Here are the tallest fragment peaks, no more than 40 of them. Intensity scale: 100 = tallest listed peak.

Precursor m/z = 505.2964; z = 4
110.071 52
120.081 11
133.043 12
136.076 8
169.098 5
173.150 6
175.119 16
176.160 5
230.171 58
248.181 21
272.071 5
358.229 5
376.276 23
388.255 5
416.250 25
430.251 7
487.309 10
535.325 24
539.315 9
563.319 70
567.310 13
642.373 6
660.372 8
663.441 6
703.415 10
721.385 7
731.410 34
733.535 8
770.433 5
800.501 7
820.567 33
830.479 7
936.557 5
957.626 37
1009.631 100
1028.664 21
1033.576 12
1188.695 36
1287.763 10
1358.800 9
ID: [+229.1629]-WFPAVC[+57.0215]AHSK[+229.1629]K[+229.1629] (99%)
Modifications: a TMT 6/10/11-plex tag on the N-terminus, carbamidomethylation on C6, a TMT 6/10/11-plex tag on K10 and a TMT 6/10/11-plex tag on K11
Chemical formula: C86[13C]12H151N20[15N]3O20S
Share of listed intensity explained: 67%
Observed mass: 2017.156 Da
Annotation:
563.319	b2
230.171	tag ion
110.071	imm H
957.626	y4
1188.695	y6
731.410	b4
820.567	y3
416.250	b1
535.325	a2
376.276	y1
1028.664	y5
133.043	imm C(cam)
120.081	imm F
703.415	a4
1287.763	y7
1358.800	y8
660.372	b3
733.535	y2
830.479	b5
169.098	int. PA
388.255	a1

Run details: Organism(s): Homo sapiens. Conditions of this sample: strain: iPSC line with NKX2-1 GFP and SFTPC tdTomato reporters; material: iPSC-derived alveolar epithelial type 2 cells; genotype: doxycycline-inducible KRAS G12D in AAVS1; extract: whole proteome; tmt mix: doxycycline vs vehicle. Proteolysis was carried out with trypsin. Measurements were performed with Q Exactive HF-X as the instrument. Where isotope peaks gave a fragment's charge, it was converted to its singly charged m/z.